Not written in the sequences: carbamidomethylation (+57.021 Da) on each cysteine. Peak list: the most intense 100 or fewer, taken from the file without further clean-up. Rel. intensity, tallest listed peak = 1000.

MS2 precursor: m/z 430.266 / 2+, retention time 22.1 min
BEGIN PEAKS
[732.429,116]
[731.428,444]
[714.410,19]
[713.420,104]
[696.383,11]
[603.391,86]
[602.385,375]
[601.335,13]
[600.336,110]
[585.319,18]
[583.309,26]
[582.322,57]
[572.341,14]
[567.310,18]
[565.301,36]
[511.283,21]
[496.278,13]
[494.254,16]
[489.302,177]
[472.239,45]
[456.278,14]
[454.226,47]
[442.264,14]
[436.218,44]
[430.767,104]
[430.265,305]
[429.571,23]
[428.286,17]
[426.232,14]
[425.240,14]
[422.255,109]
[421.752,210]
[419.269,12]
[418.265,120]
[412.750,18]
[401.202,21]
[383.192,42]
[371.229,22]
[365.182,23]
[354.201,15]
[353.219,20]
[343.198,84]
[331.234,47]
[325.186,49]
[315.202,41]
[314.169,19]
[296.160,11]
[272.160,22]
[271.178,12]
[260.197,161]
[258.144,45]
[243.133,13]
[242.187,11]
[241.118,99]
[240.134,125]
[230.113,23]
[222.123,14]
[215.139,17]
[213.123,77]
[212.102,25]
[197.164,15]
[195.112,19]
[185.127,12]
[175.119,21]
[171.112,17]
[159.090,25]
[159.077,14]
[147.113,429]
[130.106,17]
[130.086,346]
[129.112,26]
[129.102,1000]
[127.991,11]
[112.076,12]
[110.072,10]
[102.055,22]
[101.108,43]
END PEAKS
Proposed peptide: KELASALK, probability 0.99
Theoretical neutral mass: 858.5175 Da
Matched intensity: 88%
Cleavages seen: 7 of 7
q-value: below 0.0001
Precursor neutral mass: 858.517 Da
Peak labels:
101.108	a1
102.055	immonium E
129.102	y1-H2O
130.086	y1-NH3
130.106	y1-H2O iso1
147.113	y1
159.077	int(AS)
185.127	int(LA)
212.102	int(ASA-H2O)
213.123	b4-NH3^2
215.139	int(EL-CO)
230.113	int(ASA)
240.134	b2-H2O
241.118	b2-NH3
242.187	y2-H2O
243.133	int(EL)
258.144	b2
260.197	y2
272.160	int(LAS)
296.160	int(ELA-H2O)
314.169	int(ELA)
331.234	y3
343.198	int(LASA)
353.219	b3-H2O
354.201	b3-NH3
371.229	b3
401.202	int(ELAS)
418.265	y4
419.269	y4 iso1
421.752	precursor-NH3^2
422.255	precursor-NH3^2 iso1
425.240	b4-NH3
430.265	precursor^2
430.767	precursor^2 iso1
442.264	b4
489.302	y5
511.283	b5-H2O
572.341	a6
582.322	b6-H2O
583.309	b6-NH3
600.336	b6
601.335	b6 iso1
602.385	y6
603.391	y6 iso1
713.420	b7
731.428	y7
732.429	y7 iso1

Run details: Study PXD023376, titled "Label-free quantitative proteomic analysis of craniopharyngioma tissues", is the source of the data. The sample was sourced from Homo sapiens. The sample: material: tumor tissue; clinical group: adamantinomatous craniopharyngioma. The digest was prepared with trypsin. MS/MS on Q Exactive Plus, fragmentation by HCD.